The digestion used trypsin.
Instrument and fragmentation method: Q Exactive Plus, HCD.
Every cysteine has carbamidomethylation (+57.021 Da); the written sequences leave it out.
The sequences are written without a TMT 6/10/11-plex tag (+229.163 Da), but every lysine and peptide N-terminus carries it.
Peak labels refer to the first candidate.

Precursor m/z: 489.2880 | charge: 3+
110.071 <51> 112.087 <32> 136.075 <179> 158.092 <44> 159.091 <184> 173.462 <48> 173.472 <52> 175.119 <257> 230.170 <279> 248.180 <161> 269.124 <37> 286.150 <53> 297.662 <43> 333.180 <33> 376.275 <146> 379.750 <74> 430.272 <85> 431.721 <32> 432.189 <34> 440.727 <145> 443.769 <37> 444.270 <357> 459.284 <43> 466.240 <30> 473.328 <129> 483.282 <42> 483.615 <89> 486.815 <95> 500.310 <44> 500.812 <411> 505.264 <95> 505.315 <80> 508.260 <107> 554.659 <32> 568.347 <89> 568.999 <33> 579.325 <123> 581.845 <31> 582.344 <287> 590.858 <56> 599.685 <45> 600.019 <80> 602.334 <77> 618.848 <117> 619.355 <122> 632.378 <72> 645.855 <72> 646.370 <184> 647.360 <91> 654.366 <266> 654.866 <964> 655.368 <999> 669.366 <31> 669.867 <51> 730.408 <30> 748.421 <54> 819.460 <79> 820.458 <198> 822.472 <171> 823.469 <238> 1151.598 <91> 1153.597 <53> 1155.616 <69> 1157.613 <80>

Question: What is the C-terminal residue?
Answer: That is arginine (R).

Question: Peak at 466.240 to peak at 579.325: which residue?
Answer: Observed difference: 113.085. Matching residue: leucine or isoleucine (L/I). Residue mass: 113.084.

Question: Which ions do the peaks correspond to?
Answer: 112.087 is imm. R-NH3 | 136.075 is imm. Y | 158.092 is y1-NH3 | 175.119 is y1 | 230.170 is tag ion | 286.150 is y2-NH3 | 379.750 is b3(2+) | 444.270 is b4(2+) | 466.240 is y3 | 483.282 is prec-H2O(3+) | 483.615 is prec-NH3(3+) | 500.812 is b5(2+) | 579.325 is y4 | 582.344 is b6(2+) | 646.370 is b7(2+)

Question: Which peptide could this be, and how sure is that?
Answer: GKNELYQR (prob. 99%)

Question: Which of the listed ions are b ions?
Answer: b3, b4, b5, b6 and b7.

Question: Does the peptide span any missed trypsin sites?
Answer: 1 altogether: after K2.

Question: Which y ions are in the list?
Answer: y1, y3 and y4.

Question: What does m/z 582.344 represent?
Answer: m/z 582.344 is labelled b6(2+), which refers to the first 6 residues (GKNELY), charge 2+.